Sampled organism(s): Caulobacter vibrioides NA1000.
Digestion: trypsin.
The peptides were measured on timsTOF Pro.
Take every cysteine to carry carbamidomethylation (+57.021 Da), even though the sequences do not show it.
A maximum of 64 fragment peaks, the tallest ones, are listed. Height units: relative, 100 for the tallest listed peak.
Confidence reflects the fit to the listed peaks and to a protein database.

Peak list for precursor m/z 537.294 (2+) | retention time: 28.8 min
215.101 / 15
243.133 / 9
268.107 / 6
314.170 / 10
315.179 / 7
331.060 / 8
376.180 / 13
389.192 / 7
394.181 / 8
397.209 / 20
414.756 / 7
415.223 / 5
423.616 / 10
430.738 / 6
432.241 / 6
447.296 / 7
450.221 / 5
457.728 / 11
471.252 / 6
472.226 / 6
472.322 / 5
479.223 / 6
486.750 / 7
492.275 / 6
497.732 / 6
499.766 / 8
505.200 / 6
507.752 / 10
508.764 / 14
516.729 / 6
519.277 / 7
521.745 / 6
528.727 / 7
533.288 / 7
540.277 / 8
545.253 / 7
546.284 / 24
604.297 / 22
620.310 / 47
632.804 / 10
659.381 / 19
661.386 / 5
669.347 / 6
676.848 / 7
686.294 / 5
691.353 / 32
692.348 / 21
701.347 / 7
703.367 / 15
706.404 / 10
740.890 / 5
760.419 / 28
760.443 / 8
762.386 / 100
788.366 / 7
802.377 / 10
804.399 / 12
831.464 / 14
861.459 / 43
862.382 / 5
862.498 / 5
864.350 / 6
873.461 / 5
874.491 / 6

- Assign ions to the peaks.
  432.241 y4, 546.284 y6 +GG, 659.381 y7 +L, 760.419 y8 +T, 831.464 y9 +A, 243.133 b2 +EI, 314.170 b3 +A, 415.223 b4 +T, 471.252 y5-H2O, 397.209 b4-H2O

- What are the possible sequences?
  EIATLGGDIGK (high)